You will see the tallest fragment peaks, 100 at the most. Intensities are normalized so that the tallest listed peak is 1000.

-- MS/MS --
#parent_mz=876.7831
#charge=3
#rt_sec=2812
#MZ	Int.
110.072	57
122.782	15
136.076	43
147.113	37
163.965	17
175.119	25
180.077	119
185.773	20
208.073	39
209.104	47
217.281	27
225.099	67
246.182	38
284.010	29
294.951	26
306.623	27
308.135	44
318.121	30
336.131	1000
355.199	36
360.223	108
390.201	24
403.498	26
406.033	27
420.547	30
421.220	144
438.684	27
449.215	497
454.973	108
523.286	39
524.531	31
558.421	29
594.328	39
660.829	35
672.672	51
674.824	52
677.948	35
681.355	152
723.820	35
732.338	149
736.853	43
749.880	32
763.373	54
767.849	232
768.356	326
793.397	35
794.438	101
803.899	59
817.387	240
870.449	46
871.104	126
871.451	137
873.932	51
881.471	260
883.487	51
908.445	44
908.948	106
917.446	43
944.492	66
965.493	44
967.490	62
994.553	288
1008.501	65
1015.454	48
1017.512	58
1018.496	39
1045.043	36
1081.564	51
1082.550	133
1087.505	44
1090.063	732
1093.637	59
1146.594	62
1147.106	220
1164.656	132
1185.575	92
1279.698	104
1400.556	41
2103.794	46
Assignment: AHQLPGHLTQEHDAVLSLSAYNVK
Reliability: very likely, 90%
Close rivals: nothing close
Modified residues: none | Elemental formula: C116H182N34O36 | Mass error: -6.9 ppm | Matched intensity: 39% | Bonds covered: 16 of 23 | Protein: Cerebral cavernous malformations 2 protein (CCM2, Q9BSQ5) | Protein positions: 98-121 | Organism: Homo sapiens | Neutral mass: 2627.327 Da
Fragment assignments: y1 at 147.113; y2 at 246.182; y3 at 360.223; y4 at 523.286; y5 at 594.328; y6 at 681.355; y7 at 794.438; y8 at 881.471; y9 at 994.553; y10 at 1093.637; y11 at 1164.656; y12 at 1279.698; y17^2 at 944.492; y20^2 at 1090.063; y21^2 at 1146.594; b2 at 209.104; b14^2 at 768.356; y20-NH3^2 at 1081.564; b17-H2O^2 at 908.948; b18-H2O^2 at 965.493; b20-NH3^2 at 1045.043; precursor-NH3^3 at 871.104; Imm-H at 110.072; Imm-Y at 136.076

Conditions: Source organism: Homo sapiens. Enzyme used for proteolysis: trypsin. Which fragmentation method? HCD.